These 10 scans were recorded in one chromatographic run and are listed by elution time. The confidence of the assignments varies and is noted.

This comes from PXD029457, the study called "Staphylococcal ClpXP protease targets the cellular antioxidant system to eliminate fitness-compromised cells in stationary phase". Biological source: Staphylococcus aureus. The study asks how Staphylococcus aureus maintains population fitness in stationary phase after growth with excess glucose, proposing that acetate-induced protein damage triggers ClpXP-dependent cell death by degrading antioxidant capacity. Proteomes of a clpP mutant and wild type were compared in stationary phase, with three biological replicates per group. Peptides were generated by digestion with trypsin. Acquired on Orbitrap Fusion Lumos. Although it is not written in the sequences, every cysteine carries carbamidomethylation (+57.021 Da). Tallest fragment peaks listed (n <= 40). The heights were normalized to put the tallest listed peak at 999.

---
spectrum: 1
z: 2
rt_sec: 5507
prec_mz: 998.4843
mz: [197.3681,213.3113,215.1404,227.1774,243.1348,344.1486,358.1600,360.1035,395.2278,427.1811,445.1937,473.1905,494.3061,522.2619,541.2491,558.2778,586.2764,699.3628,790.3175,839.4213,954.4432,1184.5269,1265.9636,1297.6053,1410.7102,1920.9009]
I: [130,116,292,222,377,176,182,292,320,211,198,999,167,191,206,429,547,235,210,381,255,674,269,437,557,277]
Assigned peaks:
- 395.2278: y3 +FTK
- 494.3061: y4 +V
- 839.4213: y7 +GCQ
- 954.4432: y8 +N(deam)
- 1184.5269: y10 +TE
- 1297.6053: y11 +I
- 1410.7102: y12 +L
- 243.1348: b2 +IE
- 358.1600: b3 +D
- 473.1905: b4 +D
- 586.2764: b5 +I
- 699.3628: b6 +L
- 215.1404: a2
- 445.1937: a4
- 558.2778: a5
- 227.1774: int(IL)
- 344.1486: int(DDI)
- 360.1035: int(EDD)
Top hit: IEDDILITEN(deam)GCQVFTK
Reliability: 99%
Next best: none in contention
Modifications: deamidation on N10 | Theoretical neutral mass: 1994.9507 Da | Measured neutral mass: 1994.954 Da

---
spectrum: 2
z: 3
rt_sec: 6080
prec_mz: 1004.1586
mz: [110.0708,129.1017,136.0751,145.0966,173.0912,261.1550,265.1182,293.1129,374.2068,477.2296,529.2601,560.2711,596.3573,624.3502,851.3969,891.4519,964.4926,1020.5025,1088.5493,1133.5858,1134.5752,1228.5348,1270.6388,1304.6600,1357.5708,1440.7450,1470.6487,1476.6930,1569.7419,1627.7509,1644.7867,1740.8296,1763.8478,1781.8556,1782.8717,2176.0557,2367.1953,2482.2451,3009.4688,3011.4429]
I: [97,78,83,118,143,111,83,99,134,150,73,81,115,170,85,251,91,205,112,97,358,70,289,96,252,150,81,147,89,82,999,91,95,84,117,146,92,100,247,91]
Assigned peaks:
- 261.1550: y2 +NK
- 477.2296: y4 +SE
- 891.4519: y8
- 1020.5025: y9 +E
- 1133.5858: y10 +L
- 1270.6388: y11 +H
- 1440.7450: y13 +GI
- 293.1129: b2 +YE
- 1228.5348: b11
- 1357.5708: b12 +E
- 1470.6487: b13 +I
- 2176.0557: b20
- 129.1017: y1-18
- 265.1182: a2
- 3009.4688: p
- 110.0708: immonium H
- 136.0751: immonium Y
Top hit: YEAEQDVHNAAEIVGIHLEGPFISENK selected as M+1
Reliability: 90%
Next best: none in contention
Modifications: none | Theoretical neutral mass: 3008.4516 Da | Measured neutral mass: 3009.454 Da (M+1 peak)

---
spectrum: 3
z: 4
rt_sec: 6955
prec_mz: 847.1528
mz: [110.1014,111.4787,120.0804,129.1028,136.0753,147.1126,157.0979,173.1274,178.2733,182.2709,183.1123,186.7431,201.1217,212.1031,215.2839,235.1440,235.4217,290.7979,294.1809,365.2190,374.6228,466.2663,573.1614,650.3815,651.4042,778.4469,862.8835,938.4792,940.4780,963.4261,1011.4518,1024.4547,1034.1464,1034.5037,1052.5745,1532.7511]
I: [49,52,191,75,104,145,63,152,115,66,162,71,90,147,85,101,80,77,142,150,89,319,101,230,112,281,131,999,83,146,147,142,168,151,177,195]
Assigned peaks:
- 147.1126: y1 +K
- 294.1809: y2 +F
- 365.2190: y3 +A
- 183.1123: y3^2
- 466.2663: y4 +T
- 650.3815: y6 +AL
- 778.4469: y7 +Q
- 938.4792: y8 +C
- 201.1217: b2 +IS
- 129.1028: y1-18
- 173.1274: a2
- 212.1031: int(PN)
- 120.0804: immonium F
Top hit: ISSPNTENLQNFHDKDEFSMLCQALTAFK
Reliability: 90%
Next best: none in contention
Modifications: only the fixed ones | Theoretical neutral mass: 3384.5755 Da | Measured neutral mass: 3384.582 Da

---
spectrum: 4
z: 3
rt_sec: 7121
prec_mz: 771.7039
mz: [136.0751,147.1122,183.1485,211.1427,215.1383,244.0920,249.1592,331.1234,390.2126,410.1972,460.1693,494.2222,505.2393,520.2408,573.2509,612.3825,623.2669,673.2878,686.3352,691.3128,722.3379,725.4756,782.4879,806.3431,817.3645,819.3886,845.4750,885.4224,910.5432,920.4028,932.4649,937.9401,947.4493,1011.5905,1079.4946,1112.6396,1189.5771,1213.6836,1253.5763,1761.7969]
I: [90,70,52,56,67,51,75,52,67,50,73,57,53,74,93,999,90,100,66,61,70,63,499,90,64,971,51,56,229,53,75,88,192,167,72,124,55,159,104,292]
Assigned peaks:
- 147.1122: y1 +K
- 494.2222: y3 +W(diox)E
- 623.2669: y4 +E
- 722.3379: y5 +V
- 819.3886: y6 +P
- 410.1972: y6^2
- 932.4649: y7 +I
- 1079.4946: y8 +M(ox)
- 1253.5763: y10 +SS
- 520.2408: b4
- 947.4493: b8
- 1189.5771: y10-64
- 249.1592: a2
- 136.0751: immonium Y
Top hit: IYNEIANEISSM(ox)IPVEW(diox)EK
Reliability: 65%
Next best: LYNEIANEISSM(ox)IPVEW(diox)EK 25%
Measured neutral mass: 2312.090 Da

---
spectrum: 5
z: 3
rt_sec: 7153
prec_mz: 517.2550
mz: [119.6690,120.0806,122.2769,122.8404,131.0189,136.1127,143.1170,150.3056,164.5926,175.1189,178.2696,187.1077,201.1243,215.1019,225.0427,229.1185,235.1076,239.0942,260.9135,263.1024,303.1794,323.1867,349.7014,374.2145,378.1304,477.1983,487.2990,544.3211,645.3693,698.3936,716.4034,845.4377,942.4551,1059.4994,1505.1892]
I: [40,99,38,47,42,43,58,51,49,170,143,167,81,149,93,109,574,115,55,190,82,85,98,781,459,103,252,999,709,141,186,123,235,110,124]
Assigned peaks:
- 175.1189: y1 +R
- 303.1794: y2 +Q
- 374.2145: y3 +A
- 487.2990: y4 +L
- 544.3211: y5 +G
- 645.3693: y6 +T
- 323.1867: y6^2
- 716.4034: y7 +A
- 845.4377: y8 +E
- 263.1024: b2 +N(deam)F
- 378.1304: b3 +D
- 477.1983: b4 +V
- 698.3936: y7-18
- 349.7014: y7-18^2
- 942.4551: y9-18
- 235.1076: a2
- 187.1077: int(DV-28)
- 201.1243: int(LD-28)
- 215.1019: int(DV)
- 229.1185: int(LD)
- 120.0806: immonium F
Top hit: N(deam)FDVLDEATGLAQR
Reliability: 98%
Next best: none in contention
Modifications: deamidation on N1 | Theoretical neutral mass: 1548.7420 Da | Species: Staphylococcus aureus | Measured neutral mass: 1548.743 Da

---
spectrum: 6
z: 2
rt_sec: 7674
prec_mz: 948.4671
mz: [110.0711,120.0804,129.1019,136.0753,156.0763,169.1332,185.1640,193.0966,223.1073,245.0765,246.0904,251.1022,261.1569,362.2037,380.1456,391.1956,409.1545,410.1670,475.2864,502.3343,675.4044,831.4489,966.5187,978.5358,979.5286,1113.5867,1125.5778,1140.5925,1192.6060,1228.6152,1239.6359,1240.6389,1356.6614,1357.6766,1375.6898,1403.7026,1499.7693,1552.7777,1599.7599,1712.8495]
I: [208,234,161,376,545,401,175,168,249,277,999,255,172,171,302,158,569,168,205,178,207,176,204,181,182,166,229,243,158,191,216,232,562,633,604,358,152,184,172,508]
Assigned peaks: nothing assigned
Top hit: unassigned
Measured neutral mass: 1894.920 Da

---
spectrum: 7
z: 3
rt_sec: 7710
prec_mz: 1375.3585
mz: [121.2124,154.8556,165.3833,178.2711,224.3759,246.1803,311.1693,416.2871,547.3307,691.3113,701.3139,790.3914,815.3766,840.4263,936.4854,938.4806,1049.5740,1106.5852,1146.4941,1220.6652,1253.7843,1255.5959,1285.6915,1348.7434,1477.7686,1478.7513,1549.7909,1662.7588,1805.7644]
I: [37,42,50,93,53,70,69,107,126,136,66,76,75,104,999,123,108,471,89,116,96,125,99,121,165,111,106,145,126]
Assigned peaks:
- 246.1803: y2 +VK
- 416.2871: y4 +GL
- 547.3307: y5 +M
- 936.4854: y8 +PYE
- 1049.5740: y9 +L
- 1106.5852: y10 +G
- 1348.7434: y12 +EI
- 1477.7686: y13 +E
- 1549.7909: y30^2
- 691.3113: int(PYEMGL)
Top hit: LAQESPVNADM(ox)VIGVPNSSLSAASGYAEEIGLPYEMGLVK selected as M+1
Reliability: 45%
Next best: LAQESPVNADMVIGVP(ox)NSSLSAASGYAEEIGLPYEMGLVK selected as M+1 5%; LAQESPVN(deam)ADM(ox)VIGVPNSSLSAASGYAEEIGLPYEMGLVK 5%
Measured neutral mass: 4123.054 Da (M+1 peak)

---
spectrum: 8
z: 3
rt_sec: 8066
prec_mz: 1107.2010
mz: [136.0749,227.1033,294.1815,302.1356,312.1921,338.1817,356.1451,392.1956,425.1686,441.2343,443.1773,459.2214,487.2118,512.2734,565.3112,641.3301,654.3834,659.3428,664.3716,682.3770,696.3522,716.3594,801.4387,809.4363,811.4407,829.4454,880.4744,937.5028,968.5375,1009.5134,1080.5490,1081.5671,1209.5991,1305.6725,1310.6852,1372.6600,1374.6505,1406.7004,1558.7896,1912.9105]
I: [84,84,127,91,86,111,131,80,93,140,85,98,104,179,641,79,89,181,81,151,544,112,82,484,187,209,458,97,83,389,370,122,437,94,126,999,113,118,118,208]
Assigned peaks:
- 338.1817: y2 +YR
- 565.3112: y4 +GK(ac)
- 696.3522: y5 +M
- 809.4363: y6 +L
- 880.4744: y7 +A
- 1009.5134: y8 +E
- 1080.5490: y9 +A
- 1209.5991: y10 +E
- 1372.6600: y11 +Y
- 487.2118: b5
- 1406.7004: b13
- 459.2214: a5
- 227.1033: int(PE)
- 294.1815: int(LTP-18)
- 312.1921: int(LTP)
- 356.1451: int(PEE)
- 392.1956: int(PFF)
- 441.2343: int(LTPE)
- 443.1773: int(PEES)
- 136.0749: immonium Y
Top hit: SENGVISNPFFLTPEESVYEAEALMGK(ac)YR
Reliability: 40%
Next best: none in contention
Measured neutral mass: 3318.581 Da

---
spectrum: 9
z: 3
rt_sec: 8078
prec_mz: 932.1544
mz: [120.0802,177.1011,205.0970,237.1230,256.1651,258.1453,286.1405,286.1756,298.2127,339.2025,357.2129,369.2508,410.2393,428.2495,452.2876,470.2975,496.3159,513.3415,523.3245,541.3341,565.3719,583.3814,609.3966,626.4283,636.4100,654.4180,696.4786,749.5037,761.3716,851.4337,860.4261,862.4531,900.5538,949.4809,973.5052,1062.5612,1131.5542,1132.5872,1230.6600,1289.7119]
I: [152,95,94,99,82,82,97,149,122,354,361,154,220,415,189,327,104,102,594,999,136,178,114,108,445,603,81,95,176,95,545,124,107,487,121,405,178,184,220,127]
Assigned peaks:
- 862.4531: y8
- 949.4809: y9 +S
- 1062.5612: y10 +L
- 1289.7119: y13 +GAV
- 761.3716: b7
- 860.4261: b8 +V
- 973.5052: b9 +L
- 1230.6600: b12 +TGV
- 258.1453: int(TGV)
- 286.1756: int(TAL)
Top hit: AN(-nh3)DINHLVLTGVSTSGAVLSTALESVDK
Reliability: 20%
Next best: ANDIN(-nh3)HLVLTGVSTSGAVLSTALESVDK 20%
Measured neutral mass: 2793.441 Da

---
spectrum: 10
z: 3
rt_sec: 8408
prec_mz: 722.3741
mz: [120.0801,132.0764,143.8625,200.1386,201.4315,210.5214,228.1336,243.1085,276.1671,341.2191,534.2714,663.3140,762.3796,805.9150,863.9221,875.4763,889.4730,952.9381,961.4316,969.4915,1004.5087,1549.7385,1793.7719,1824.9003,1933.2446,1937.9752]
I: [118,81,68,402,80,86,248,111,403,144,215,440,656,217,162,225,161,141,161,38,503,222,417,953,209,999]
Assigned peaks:
- 276.1671: y2 +TR
- 889.4730: y8
- 1004.5087: y9 +D
- 805.9150: y15^2
- 1824.9003: y17 +VD
- 1937.9752: y18 +I
- 969.4915: y18^2
- 228.1336: b2 +NL
- 341.2191: b3 +I
- 200.1386: a2
Top hit: NLIVDALDATLDVLQTGDTR with a sodium ion in place of a proton (+21.982 Da); the site is not settled
Reliability: 40%
Next best: none in contention
Measured neutral mass: 2164.100 Da